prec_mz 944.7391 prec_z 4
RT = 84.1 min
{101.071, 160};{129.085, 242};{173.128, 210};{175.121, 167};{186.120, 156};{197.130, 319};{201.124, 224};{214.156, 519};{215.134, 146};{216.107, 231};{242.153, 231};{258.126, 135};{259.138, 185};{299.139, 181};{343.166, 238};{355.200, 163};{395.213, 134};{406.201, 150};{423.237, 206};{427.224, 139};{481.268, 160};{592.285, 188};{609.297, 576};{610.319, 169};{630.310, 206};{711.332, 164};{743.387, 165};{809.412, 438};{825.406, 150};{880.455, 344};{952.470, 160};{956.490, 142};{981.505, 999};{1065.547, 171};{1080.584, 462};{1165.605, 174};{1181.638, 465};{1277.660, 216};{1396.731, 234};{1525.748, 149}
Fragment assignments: 101.071 (a1), 173.128 (VT-CO internal), 175.121 (y1), 201.124 (VT internal), 214.156 (a2), 242.153 (b2), 259.138 (y2-NH3), 343.166 (ENV internal), 406.201 (y3-NH3), 423.237 (y3), 481.268 (b5-H2O), 592.285 (y5-NH3), 609.297 (y5), 610.319 (b6-NH3), 809.412 (y7), 880.455 (y8), 952.470 (b9-NH3), 981.505 (y9), 1065.547 (b10-H2O), 1080.584 (y10), 1165.605 (b11-NH3), 1181.638 (y11), 1277.660 (b12-H2O), 1396.731 (y13), 1525.748 (y14)
Matches:
  QILGSQENVNVIKGEVTDINVESQTVTASLGEFTR, 90%
Modified residues: none
Chemical formula: C161H267N45O59
Calculated monoisotopic mass: 3774.9276 Da
Matched intensity: 73%
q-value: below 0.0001
Protein: NADH:ubiquinone reductase (non-electrogenic) (Cgl1465, Q79VG1)
Residues: 72-106
Taxon: Corynebacterium glutamicum
Precursor neutral mass: 3774.927 Da
Stretches of unproven order: Q1-I2, L3-V21, S23-Q24, S29-L30, G31-E32, F33-T34

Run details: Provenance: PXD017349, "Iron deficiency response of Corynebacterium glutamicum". Sample: Corynebacterium glutamicum ATCC 13032. Digestion: trypsin. Spectra from TripleTOF 6600.